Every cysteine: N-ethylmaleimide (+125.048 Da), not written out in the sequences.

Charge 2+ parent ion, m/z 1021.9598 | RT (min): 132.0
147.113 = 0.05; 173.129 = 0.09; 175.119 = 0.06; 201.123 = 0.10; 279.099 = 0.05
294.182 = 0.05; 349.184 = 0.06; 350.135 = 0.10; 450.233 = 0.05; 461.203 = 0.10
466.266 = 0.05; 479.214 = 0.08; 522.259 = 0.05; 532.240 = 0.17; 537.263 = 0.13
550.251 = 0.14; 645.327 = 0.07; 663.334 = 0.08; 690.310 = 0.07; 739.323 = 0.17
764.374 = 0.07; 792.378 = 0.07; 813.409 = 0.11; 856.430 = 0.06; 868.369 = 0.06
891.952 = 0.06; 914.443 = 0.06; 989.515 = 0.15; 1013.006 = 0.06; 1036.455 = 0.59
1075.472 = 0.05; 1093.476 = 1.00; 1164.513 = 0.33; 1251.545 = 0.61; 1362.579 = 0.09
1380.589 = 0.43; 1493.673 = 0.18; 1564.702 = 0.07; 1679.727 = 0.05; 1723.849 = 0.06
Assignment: SLYDALESAGPAESDSTSSR, secure
PTMs: none | Calculated monoisotopic mass: 2041.9076 Da | Species: Drosophila melanogaster | Observed mass: 2041.905 Da | Residues the ladder does not order: S1-L2, P11-A12, S14-D15
Interpreted peaks: 173.129 is a2; 175.119 is y1; 201.123 is b2; 279.099 is internal-YD; 349.184 is y3; 350.135 is internal-YDA; 450.233 is y4; 461.203 is b4-18; 479.214 is b4; 522.259 is a5; 532.240 is b5-18; 537.263 is y5; 550.251 is b5; 645.327 is b6-18; 663.334 is b6; 739.323 is y7; 792.378 is b7; 868.369 is y8; 1036.455 is y10; 1075.472 is y11-18; 1093.476 is y11; 1164.513 is y12; 1251.545 is y13; 1362.579 is y14-18; 1380.589 is y14; 1493.673 is y15; 1564.702 is y16; 1679.727 is y17

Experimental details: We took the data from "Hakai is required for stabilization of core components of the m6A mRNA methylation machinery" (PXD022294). In terms of species, the sample is from Drosophila melanogaster. Recorded for this sample: strain: S2R+; material: cells; genotype: control knockdown (lacZ dsRNA). Digestion protease: trypsin. Instrument: Q Exactive Plus, HCD.